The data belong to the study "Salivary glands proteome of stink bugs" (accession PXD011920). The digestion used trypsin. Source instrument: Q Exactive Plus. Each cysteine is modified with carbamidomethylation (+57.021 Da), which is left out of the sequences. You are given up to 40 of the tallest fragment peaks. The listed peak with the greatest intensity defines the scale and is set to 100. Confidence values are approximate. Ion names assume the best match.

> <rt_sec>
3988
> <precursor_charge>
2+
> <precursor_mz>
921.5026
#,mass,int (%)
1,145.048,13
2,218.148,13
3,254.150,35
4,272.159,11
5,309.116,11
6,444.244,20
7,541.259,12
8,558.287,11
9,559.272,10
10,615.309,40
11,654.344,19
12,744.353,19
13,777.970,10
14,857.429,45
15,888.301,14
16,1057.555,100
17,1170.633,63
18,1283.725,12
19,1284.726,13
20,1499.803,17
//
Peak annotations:
m/z 218.148: y2
m/z 444.244: y4
m/z 558.287: y5
m/z 615.309: y6
m/z 744.353: y7
m/z 857.429: y8
m/z 1057.555: y10
m/z 1170.633: y11
m/z 1283.725: y12
m/z 1499.803: y14
m/z 272.159: b3
m/z 559.272: b6
m/z 1284.726: b13
m/z 254.150: b3-H2O
m/z 541.259: b6-H2O
m/z 654.344: b7-H2O
Peptide matches:
1) ASIADTLISLIEGNPEAK - 0.90
Mods: none
Formula: C80H136N20O29
Monoisotopic mass: 1840.9782 Da
Error: +6.7 ppm
Explained intensity: 90%
Bonds covered: 11 of 17
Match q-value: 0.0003
Measured neutral mass: 1840.991 Da